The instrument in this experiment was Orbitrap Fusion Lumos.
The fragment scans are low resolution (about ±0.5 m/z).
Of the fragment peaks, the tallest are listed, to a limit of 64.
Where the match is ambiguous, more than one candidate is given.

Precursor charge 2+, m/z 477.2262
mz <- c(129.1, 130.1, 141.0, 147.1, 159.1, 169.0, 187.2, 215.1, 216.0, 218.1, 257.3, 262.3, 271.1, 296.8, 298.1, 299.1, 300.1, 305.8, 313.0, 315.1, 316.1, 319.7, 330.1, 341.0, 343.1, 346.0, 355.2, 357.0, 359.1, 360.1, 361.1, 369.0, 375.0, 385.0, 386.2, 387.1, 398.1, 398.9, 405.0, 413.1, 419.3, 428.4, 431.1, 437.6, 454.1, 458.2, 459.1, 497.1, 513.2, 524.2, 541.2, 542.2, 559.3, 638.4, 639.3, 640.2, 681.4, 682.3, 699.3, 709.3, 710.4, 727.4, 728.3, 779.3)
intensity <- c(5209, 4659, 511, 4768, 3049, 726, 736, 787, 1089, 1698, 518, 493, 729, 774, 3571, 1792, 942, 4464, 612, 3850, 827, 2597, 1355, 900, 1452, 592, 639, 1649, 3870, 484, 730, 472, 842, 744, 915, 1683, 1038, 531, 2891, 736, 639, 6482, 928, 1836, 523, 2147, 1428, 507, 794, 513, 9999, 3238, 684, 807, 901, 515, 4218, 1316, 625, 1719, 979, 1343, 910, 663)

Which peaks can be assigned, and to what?
y1-H2O+ = 129.1, y1+ = 147.1, a2+ = 159.1, b2-H2O+ = 169.0, b2+ = 187.2, y2+ = 218.1, y5-H3PO4++ = 257.3, b5-H3PO4++ = 271.1, y3-NH3+ = 298.1, y3+ = 315.1, b6-H3PO4++ = 319.7, b3+ = 343.1, b7-H3PO4++ = 355.2, y4-H3PO4+ = 398.1, prec-H3PO4++ = 428.4, b4+ = 458.2, y5-H3PO4+ = 513.2, b5-H3PO4+ = 541.2, b5-H3PO4+ isotope = 542.2, b5+ = 639.3, b7-H3PO4+ = 709.3, b7-H3PO4+ isotope = 710.4, a7+ = 779.3

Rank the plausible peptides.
{"SVRDT[Phospho]PAK": "90%", "QGLES[Phospho]LAR": "5%"}
More than one sequence is compatible with the scan.

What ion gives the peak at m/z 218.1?
Identity of m/z 218.1: y2+ - the last 2 residues (AK), charge 1+.

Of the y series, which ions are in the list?
y1, y2 and y3.

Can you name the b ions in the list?
b2, b3, b4 and b5.